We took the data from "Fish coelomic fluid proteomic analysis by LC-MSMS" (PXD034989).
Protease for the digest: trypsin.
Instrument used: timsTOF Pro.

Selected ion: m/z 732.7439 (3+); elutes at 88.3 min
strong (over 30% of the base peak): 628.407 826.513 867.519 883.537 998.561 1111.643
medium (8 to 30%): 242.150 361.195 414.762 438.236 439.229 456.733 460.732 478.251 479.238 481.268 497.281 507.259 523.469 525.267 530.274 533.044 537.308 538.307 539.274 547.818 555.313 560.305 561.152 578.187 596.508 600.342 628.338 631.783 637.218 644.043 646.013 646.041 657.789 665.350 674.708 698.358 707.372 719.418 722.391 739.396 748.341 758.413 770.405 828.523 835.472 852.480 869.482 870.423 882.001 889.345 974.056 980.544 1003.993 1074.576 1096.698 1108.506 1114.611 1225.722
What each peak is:
y5	628.407
y7 +PT	826.513
y8 +G	883.537
y9 +D	998.561
y10 +I	1111.643
b8	770.405
y9-H2O	980.544
y10-NH3++	547.818
PVSATV internal	555.313
Peptide call: SQPVSATVTTLIDGPTQLIVR, probable, 90%
Modified residues: none | Precursor mass error: -2.9 ppm | Explained intensity: 33% | Precursor neutral mass: 2195.210 Da